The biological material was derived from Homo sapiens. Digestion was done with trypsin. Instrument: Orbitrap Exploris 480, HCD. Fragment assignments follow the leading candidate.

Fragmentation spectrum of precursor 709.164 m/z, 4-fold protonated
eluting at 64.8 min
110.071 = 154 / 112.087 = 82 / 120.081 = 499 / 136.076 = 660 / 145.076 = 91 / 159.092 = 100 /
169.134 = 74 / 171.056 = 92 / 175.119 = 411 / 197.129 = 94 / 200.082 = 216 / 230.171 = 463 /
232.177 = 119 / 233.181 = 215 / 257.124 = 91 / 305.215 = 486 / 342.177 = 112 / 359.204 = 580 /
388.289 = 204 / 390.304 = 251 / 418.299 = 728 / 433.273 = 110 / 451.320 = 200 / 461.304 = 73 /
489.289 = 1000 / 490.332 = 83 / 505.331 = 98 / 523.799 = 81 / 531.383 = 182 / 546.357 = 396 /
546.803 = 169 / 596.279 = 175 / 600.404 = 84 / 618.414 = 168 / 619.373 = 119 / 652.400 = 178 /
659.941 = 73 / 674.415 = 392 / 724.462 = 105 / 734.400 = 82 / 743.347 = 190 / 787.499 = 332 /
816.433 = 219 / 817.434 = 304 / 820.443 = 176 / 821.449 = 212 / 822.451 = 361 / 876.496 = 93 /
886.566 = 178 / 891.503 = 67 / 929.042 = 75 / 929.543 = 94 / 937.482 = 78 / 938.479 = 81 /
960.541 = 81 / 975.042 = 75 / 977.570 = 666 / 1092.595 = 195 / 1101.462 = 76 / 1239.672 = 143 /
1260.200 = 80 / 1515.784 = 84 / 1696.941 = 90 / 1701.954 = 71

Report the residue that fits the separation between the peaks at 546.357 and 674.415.
The residue mass of glutamine (Q) is 128.059, which matches the gap of 128.058.

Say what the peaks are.
R-NH3 immonium 112.087
F immonium 120.081
y1 175.119
internal QQ 257.124
whole tag 305.215
y3-NH3 342.177
y3 359.204
a1 390.304
b1 418.299
y6++ 489.289
internal GK(+304.21) 490.332
b2 546.357
y7++ 546.803
internal GK(+304.21)E 619.373
b6++ 659.941
b3 674.415
b7++ 724.462
internal N(+0.98)GK(+304.21)E 734.400
b4 787.499
b5 886.566
b10++ 929.042
b10++ isotope 929.543
y6-NH3 960.541
y6 977.570
y7 1092.595
y8 1239.672
y10 1515.784

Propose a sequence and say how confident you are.
1) (+304.21)-IQQLVK(+304.21)EFFN(+0.98)GK(+304.21)EPSR: 0.99